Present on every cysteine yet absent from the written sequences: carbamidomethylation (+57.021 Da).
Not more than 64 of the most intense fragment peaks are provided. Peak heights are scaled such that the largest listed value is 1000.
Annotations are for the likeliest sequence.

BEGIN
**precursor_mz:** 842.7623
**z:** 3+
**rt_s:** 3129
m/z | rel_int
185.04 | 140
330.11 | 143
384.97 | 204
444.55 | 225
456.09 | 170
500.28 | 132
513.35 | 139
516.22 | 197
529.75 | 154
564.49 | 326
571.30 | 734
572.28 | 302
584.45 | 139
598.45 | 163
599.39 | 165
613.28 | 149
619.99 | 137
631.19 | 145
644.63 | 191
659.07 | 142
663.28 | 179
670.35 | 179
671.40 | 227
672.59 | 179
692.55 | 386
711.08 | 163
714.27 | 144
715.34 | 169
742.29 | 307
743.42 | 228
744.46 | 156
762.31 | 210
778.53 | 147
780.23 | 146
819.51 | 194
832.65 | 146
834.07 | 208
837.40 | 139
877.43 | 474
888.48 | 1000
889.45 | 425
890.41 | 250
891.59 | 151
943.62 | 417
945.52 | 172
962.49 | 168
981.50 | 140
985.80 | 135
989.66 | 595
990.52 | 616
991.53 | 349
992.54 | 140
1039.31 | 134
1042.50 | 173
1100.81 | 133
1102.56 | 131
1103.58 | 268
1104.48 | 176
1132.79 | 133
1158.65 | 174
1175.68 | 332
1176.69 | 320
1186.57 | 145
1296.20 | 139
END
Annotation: 564.49 (y4), 692.55 (y5), 888.48 (y7), 989.66 (y8), 1175.68 (y10), 516.22 (b4), 663.28 (b5), 762.31 (b6), 877.43 (b7), 990.52 (b8), 1103.58 (b9), 1158.65 (y10-17), 962.49 (a8), 889.45 (y7 13C), 991.53 (b8 13C), 1104.48 (b9 13C)
Proposed peptide: YSQHFVDLLTM(ox)GETPVQYLLR
Confidence: 99%
Calculated mass: 2525.2624 Da | Share of listed intensity explained: 39% | Bond coverage: 11 of 20 | Observed mass: 2525.265 Da | Stretches of unproven order: Y1-H4, T10-M11, G12-E13, P15-V16, Y18-R21

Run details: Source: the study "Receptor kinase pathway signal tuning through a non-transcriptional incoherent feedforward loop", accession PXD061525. Species: Arabidopsis thaliana. Recorded for this sample: treatment: CLE45 peptide; material: roots; dose: 20 nM; time: 3 h treatment; extract: anti-GFP immunoprecipitate, gel lane 15-250 kDa. The protease here was trypsin. What were the spectra measured on? Orbitrap Fusion. Fragment masses are of low resolution, good to about 0.5 m/z.